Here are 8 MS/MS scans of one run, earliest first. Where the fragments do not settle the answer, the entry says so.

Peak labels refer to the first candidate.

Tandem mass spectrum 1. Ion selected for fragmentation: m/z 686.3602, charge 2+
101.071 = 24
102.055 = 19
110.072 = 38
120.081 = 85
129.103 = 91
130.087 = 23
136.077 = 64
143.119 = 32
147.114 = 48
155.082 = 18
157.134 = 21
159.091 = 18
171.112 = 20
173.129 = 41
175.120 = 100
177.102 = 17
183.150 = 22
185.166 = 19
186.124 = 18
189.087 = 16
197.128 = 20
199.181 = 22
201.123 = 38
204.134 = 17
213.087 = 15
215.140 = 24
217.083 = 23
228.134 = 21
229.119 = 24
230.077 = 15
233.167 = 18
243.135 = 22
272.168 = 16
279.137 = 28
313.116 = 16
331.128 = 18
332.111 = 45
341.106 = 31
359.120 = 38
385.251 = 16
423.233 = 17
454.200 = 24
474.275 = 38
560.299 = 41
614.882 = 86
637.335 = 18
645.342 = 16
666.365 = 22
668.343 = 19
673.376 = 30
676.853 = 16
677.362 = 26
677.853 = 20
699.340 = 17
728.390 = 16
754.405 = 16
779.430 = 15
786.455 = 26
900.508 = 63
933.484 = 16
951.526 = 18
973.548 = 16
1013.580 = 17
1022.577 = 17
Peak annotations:
175.120 → y1 +R
423.233 → y3 +TF
560.299 → y4 +H
673.376 → y5 +I
786.455 → y6 +L
900.508 → y7 +N
1013.580 → y8 +I
359.120 → b3 +(+27.99)-DNT
699.340 → b6 +INL
341.106 → b3-H2O
454.200 → b4-H2O
230.077 → a2
331.128 → a3
677.362 → parent-H2O^2+
677.853 → parent-NH3^2+
110.072 → imm. H
120.081 → imm. F
Best hit: (+27.99)-DNTINLIHTFR [tentative] or DNT(+27.99)INLIHTFR [tentative]
Protein: Actin-related protein 2/3 complex subunit 2 (ARPC2, O15144) | Taxon: Homo sapiens

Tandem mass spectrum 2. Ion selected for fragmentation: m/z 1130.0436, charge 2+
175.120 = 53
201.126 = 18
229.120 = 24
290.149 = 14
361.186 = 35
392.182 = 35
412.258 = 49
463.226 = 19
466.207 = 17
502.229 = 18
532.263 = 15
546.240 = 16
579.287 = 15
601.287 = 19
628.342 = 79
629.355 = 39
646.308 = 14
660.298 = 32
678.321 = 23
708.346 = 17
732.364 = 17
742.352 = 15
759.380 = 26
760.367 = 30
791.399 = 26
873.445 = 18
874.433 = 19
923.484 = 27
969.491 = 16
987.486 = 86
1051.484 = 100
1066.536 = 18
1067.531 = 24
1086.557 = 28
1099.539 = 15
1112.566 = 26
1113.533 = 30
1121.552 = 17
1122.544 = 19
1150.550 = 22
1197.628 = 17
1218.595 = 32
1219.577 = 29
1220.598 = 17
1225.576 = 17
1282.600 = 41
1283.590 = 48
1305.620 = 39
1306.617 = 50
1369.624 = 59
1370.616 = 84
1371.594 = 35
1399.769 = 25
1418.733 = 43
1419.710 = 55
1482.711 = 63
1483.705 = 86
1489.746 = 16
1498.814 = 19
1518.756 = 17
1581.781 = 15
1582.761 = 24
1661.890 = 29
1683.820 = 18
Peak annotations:
175.120 → y1 +R
290.149 → y2 +D
361.186 → y3 +A
628.342 → y6 +PGI
791.399 → y7 +Y
1225.576 → y11
1282.600 → y12 +G
1369.624 → y13 +S
1482.711 → y14 +L
1581.781 → y15 +V
229.120 → b2 +DL
392.182 → b3 +Y
463.226 → b4 +A
678.321 → b6 +NT
1220.598 → b12
1150.550 → y10-H2O
1218.595 → y12-CH4SO
1305.620 → y13-CH4SO
660.298 → b6-H2O
759.380 → b7-H2O
760.367 → b7-NH3
873.445 → b8-NH3
201.126 → a2
1121.552 → parent-NH3^2+
1306.617 → y13-CH4SO 13C
1370.616 → y13 13C
1483.705 → y14 13C
Best hit: DLYANTVLSGGT(+27.99)TM(+15.99)YPGIADR [tentative] or DLYANTVLSGGTT(+27.99)M(+15.99)YPGIADR [doubtful]

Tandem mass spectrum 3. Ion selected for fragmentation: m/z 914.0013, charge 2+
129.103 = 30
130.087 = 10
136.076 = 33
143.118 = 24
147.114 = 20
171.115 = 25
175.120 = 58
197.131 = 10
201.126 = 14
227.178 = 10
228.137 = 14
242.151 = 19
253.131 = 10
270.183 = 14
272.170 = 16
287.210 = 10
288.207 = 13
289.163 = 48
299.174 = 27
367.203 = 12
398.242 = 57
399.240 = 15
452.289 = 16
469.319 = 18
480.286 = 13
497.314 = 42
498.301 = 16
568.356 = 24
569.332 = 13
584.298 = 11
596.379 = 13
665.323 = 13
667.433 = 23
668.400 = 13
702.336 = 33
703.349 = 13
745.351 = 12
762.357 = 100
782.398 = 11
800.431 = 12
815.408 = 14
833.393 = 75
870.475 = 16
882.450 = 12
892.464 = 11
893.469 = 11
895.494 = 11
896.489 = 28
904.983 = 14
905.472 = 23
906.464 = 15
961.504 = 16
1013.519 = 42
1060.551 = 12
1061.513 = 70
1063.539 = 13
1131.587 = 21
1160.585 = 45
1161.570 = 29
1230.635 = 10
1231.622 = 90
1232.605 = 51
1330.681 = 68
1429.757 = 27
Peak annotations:
175.120 → y1 +R
289.163 → y2 +N
762.357 → y7
833.393 → y8 +A
1061.513 → y9 +K(+100.02)
1160.585 → y10 +V
1231.622 → y11 +A
1330.681 → y12 +V
1429.757 → y13 +V
270.183 → b3 +VGL
398.242 → b4 +Q
497.314 → b5 +V
596.379 → b6 +V
480.286 → b5-NH3
129.103 → a2
469.319 → a5
904.983 → parent-H2O^2+
905.472 → parent-NH3^2+
143.118 → int. GL-CO
171.115 → int. GL
228.137 → int. QV
242.151 → int. LQ
299.174 → int. GLQ
Best hit: VGLQVVAVK(+100.02)APGFGDNR [fairly confident]
Precursor mass error: +10.6 ppm | Matched intensity: 57% | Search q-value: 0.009 | Protein: 60 kDa heat shock protein, mitochondrial (HSPD1, P10809) | Taxon: Homo sapiens

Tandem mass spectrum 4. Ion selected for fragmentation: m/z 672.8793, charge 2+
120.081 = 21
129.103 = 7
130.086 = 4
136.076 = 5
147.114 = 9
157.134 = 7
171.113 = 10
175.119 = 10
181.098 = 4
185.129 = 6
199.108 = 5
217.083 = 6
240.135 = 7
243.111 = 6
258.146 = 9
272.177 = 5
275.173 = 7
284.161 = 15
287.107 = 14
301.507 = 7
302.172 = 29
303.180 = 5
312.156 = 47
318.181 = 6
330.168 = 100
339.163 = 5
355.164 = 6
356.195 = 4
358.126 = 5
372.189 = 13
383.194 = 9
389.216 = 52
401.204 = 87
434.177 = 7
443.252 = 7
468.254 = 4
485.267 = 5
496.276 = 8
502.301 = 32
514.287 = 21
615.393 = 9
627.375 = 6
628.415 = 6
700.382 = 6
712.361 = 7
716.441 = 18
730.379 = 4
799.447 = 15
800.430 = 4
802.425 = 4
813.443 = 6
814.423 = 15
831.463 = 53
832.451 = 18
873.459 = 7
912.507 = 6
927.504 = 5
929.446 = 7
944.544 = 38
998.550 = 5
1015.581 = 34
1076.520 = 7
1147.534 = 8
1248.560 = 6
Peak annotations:
147.114 → y1 +K
275.173 → y2 +Q
389.216 → y3 +N
502.301 → y4 +I
615.393 → y5 +I
716.441 → y6 +T
831.463 → y7 +D
944.544 → y8 +I
1015.581 → y9 +A
217.083 → b2 +(+27.99)-TS
330.168 → b3 +I
401.204 → b4 +A
514.287 → b5 +I
129.103 → y1-H2O
130.086 → y1-NH3
258.146 → y2-NH3
372.189 → y3-NH3
813.443 → y7-H2O
998.550 → y9-NH3
312.156 → b3-H2O
383.194 → b4-H2O
496.276 → b5-H2O
712.361 → b7-H2O
302.172 → a3
157.134 → int. IA-CO
185.129 → int. IA
243.111 → int. NQ
356.195 → int. INQ
443.252 → int. IDTI
Best hit: (+27.99)-TSIAIDTIINQK [fairly confident]
Precursor mass error: +10.7 ppm | Matched intensity: 70% | Protein: ATP synthase F(1) complex subunit alpha, mitochondrial (ATP5F1A, P25705) | Taxon: Homo sapiens

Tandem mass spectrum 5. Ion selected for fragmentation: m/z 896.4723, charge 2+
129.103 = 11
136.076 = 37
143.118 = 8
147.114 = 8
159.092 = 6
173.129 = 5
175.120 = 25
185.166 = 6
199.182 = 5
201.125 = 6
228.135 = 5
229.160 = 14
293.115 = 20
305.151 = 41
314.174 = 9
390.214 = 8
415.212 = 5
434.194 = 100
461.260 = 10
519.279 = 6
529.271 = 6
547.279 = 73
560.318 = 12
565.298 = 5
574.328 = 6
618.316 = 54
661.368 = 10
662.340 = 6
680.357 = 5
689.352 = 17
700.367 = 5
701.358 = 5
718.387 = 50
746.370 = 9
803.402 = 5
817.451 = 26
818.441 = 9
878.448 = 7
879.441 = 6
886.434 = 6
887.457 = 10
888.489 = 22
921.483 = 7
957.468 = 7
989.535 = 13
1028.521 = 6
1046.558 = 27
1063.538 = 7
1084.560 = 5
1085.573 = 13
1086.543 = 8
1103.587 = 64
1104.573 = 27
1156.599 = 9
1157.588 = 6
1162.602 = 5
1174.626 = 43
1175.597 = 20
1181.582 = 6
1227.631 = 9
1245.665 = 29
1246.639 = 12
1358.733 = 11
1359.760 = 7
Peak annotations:
175.120 → y1 +R
390.214 → y3 +NT
560.318 → y5 +GL
661.368 → y6 +T
718.387 → y7 +G
817.451 → y8 +V
888.489 → y9 +A
989.535 → y10 +T
1046.558 → y11 +G
1103.587 → y12 +G
1174.626 → y13 +A
1245.665 → y14 +A
1358.733 → y15 +L
305.151 → b2 +(+27.99)-IY
434.194 → b3 +E
547.279 → b4 +L
618.316 → b5 +A
689.352 → b6 +A
746.370 → b7 +G
803.402 → b8 +G
700.367 → y7-H2O
701.358 → y7-NH3
1085.573 → y12-H2O
1086.543 → y12-NH3
1156.599 → y13-H2O
1157.588 → y13-NH3
1227.631 → y14-H2O
529.271 → b4-H2O
886.434 → b9-H2O
957.468 → b10-H2O
887.457 → parent-H2O^2+
228.135 → int. LN
293.115 → int. YE
314.174 → int. ELA
136.076 → imm. Y
Best hit: (+27.99)-IYELAAGGTAVGTGLNTR [fairly confident]
Precursor mass error: +7.7 ppm | Matched intensity: 77% | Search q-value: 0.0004 | Protein: Fumarate hydratase, mitochondrial (FH, P07954) | Taxon: Homo sapiens

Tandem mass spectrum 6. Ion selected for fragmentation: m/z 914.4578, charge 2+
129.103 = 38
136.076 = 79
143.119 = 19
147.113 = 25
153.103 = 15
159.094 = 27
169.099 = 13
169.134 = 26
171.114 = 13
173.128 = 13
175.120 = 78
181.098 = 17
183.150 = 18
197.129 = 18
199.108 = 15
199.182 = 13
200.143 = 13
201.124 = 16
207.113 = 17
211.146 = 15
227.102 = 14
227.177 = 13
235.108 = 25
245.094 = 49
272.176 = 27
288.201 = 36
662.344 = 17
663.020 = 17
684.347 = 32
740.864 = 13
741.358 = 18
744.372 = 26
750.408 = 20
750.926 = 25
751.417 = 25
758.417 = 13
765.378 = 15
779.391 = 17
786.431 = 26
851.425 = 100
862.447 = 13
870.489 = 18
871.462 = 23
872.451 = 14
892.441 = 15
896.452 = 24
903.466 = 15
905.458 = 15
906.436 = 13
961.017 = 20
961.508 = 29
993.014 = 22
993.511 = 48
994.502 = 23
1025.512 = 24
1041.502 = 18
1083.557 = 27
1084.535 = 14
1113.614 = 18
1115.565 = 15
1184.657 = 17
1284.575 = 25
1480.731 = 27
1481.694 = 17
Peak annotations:
175.120 → y1 +R
288.201 → y2 +L
779.391 → y7
1041.502 → y9 +S(+27.99)F
1284.575 → y11 +NE
1480.731 → y13 +PV
740.864 → y13^2+
235.108 → b2 +AY
207.113 → a2
905.458 → parent-H2O^2+
136.076 → imm. Y
Best hit: AYLPVNES(+27.99)FGFTADLR [doubtful] or AYLPVNESFGFT(+27.99)ADLR [doubtful]

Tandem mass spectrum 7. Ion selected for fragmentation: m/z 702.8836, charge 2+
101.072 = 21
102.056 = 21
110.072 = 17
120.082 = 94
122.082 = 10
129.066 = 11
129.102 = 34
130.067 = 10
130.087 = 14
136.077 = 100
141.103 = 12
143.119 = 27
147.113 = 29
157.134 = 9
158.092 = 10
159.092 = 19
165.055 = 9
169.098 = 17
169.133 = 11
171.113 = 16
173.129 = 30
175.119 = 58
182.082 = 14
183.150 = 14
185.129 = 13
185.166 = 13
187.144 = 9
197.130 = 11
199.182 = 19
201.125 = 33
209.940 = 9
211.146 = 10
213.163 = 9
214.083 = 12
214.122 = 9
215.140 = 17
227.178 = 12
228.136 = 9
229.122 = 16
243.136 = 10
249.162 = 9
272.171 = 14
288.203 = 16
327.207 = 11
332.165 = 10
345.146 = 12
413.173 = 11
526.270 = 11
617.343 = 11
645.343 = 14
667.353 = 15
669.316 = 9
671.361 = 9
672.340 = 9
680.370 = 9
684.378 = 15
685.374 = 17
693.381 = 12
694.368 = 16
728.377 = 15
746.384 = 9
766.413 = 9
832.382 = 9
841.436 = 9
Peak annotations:
175.119 → y1 +R
667.353 → y5
766.413 → y6 +V
413.173 → b5
526.270 → b6 +L
158.092 → y1-NH3
129.066 → a2
694.368 → parent-NH3^2+
136.077 → imm. Y
Best hit: (+27.99)-GANAALLVYDITR [doubtful]

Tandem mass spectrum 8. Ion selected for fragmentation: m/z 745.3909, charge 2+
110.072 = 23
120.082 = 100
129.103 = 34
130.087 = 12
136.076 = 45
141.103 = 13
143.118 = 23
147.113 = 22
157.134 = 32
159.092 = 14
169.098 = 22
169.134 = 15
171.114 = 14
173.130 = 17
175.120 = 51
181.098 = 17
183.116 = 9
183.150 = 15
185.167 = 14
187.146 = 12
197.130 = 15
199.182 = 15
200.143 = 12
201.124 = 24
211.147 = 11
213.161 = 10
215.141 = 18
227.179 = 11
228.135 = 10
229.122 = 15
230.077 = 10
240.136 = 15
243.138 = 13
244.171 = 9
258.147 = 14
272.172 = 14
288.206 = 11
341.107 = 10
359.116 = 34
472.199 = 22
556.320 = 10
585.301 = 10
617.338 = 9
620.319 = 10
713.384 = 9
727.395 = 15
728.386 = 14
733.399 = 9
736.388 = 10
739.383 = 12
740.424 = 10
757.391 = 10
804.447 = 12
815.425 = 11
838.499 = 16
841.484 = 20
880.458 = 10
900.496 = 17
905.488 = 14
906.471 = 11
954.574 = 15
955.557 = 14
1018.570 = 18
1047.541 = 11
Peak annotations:
175.120 → y1 +R
620.319 → y5
733.399 → y6 +I
804.447 → y7 +A
905.488 → y8 +T
1018.570 → y9 +L
230.077 → b2 +(+27.99)-SN
359.116 → b3 +E
472.199 → b4 +I
556.320 → y5-CH4SO
841.484 → y8-CH4SO
954.574 → y9-CH4SO
341.107 → b3-H2O
713.384 → parent-CH4SO^2+
736.388 → parent-H2O^2+
Best hit: (+27.99)-SNEILTAIIQGM(+15.99)R [leaning] or S(+27.99)NEILTAIIQGM(+15.99)R [doubtful]
Protein: Importin subunit beta-1 (KPNB1, Q14974) | Taxon: Homo sapiens

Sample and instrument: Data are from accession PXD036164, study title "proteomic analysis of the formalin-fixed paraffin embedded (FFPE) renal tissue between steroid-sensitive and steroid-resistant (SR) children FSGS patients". Sample from Homo sapiens. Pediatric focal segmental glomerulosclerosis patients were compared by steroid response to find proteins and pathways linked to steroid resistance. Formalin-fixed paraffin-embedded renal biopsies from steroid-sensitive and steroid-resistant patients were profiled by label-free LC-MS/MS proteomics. The proteins were cleaved with trypsin. The spectra come from Q Exactive HF, and fragmentation was by HCD.